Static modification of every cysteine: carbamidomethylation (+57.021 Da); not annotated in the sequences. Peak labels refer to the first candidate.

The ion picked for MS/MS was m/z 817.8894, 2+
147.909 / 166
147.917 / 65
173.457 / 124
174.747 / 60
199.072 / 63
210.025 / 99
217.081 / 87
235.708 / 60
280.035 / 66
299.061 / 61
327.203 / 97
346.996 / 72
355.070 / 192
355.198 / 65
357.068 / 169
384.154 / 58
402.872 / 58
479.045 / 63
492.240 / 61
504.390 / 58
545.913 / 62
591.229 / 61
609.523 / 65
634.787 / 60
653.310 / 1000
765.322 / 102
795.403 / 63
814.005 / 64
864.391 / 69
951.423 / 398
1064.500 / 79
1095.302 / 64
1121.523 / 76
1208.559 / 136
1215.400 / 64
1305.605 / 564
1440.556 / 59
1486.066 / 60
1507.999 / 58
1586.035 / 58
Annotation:
765.32: y6
864.39: y7
951.42: y8
1064.50: y9
1121.52: y10
1208.56: y11
1305.61: y12
653.31: y12²⁺
217.08: b2
199.07: b2-H2O
355.20: int(IPSG)
Top candidate: ESIPSGISVDECVSR
Certainty: 0.99
Chemical formula: C66H111N19O27S; Matched intensity: 54%; Backbone bonds with an ion: 8 of 14; Species: Dehalococcoides mccartyi

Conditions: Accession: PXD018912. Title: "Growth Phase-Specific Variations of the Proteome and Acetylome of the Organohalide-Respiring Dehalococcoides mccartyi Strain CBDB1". Derived from Dehalococcoides mccartyi CBDB1. Sample details: strain: CBDB1; material: cells; medium: carbonate-buffered synthetic medium with acetate, hydrogen and 1,2,3-trichlorobenzene. Digested with trypsin.